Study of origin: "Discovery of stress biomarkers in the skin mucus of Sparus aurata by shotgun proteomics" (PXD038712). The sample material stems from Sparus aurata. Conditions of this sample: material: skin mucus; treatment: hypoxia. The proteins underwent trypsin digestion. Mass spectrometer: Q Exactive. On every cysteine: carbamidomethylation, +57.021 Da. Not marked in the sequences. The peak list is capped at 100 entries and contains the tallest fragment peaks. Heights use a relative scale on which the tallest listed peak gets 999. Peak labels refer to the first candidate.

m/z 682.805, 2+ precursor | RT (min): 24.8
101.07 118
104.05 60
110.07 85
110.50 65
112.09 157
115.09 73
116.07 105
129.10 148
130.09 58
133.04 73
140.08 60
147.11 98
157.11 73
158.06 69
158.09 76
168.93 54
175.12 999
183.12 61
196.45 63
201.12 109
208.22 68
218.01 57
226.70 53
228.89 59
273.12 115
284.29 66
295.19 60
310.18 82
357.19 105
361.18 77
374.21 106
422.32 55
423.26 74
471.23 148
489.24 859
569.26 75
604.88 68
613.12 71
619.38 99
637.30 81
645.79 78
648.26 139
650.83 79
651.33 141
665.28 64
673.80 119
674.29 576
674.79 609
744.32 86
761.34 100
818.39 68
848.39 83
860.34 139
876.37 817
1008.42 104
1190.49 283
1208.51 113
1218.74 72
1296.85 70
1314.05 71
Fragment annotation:
| m/z | ion |
|---|---|
| 175.12 | y1 |
| 361.18 | y3 |
| 489.24 | y4 |
| 848.39 | y7 |
| 1008.42 | y8 |
| 1208.51 | y10 |
| 357.19 | b3 |
| 648.26 | b5 |
| 761.34 | b6 |
| 876.37 | b7 |
| 1190.49 | b10 |
| 157.11 | y1-H2O |
| 158.09 | y1-NH3 |
| 273.12 | y2-NH3 |
| 471.23 | y4-H2O |
| 744.32 | b6-NH3 |
| 673.80 | prec-H2O++ |
| 674.29 | prec-NH3++ |
| 101.07 | immonium Q |
| 104.05 | immonium M |
| 112.09 | immonium R-NH3 |
| 133.04 | immonium C(cam) |
| 674.79 | prec-NH3++ M+1 |
Match: RAECMLDQADR
Reliability: firm
Calculated mass: 1363.5973 Da
Matched intensity: 67%
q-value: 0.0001
From protein: Lymphocyte cytosolic protein 1 (L-plastin) (LCP1, A0A671TQQ4)
Residues: 327-337
Residues whose order the peaks leave open: A2-E3, A9-D10